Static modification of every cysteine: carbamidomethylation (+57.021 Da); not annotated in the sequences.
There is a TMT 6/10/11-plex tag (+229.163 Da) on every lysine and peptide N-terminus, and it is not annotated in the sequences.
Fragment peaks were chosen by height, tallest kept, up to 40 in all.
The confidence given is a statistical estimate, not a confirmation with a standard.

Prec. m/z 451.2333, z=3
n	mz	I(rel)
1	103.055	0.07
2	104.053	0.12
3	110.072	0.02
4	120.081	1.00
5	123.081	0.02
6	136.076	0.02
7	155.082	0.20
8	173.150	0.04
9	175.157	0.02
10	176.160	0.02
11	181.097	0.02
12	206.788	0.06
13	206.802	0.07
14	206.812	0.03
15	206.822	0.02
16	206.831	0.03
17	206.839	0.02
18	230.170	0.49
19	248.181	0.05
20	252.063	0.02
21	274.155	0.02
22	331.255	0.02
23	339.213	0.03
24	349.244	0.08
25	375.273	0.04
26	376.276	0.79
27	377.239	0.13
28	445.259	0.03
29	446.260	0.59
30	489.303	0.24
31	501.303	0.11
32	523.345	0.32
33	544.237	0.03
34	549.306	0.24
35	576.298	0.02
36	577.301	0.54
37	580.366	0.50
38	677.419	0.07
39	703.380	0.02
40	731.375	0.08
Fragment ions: y1 +K (376.28), y2 +F (523.35), y3 +G (580.37), y4 +P (677.42), y4++ (339.21), b1 +F (377.24), b2 +S[Phospho] (544.24), b2-H3PO4 (446.26), b3-H3PO4 (577.30), b5-H3PO4 (731.38), a1 (349.24), internal PG (155.08), imm. M (104.05), imm. F (120.08), intact tag (230.17)
Candidate sequences: {"FS[Phospho]MPGFK": 0.99}
Modifications: phosphorylation on S2 | Molecular formula: C55[13C]8H97N10[15N]2O16PS | Theoretical neutral mass: 1350.6813 Da | Precursor error: -2.4 ppm | Matched intensity: 79% | Bonds covered: 6 of 6 | Protein: Neuroblast differentiation-associated protein AHNAK (AHNAK, Q09666) | Protein's organism: Homo sapiens | Order not shown by the fragments: none

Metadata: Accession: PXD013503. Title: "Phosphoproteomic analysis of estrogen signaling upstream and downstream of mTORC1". Origin (species): Homo sapiens. Sample details: strain: MCF-7; material: cells; mixed conditions: estrogen; estrogen plus rapamycin. Measurements were performed with Q Exactive as the instrument.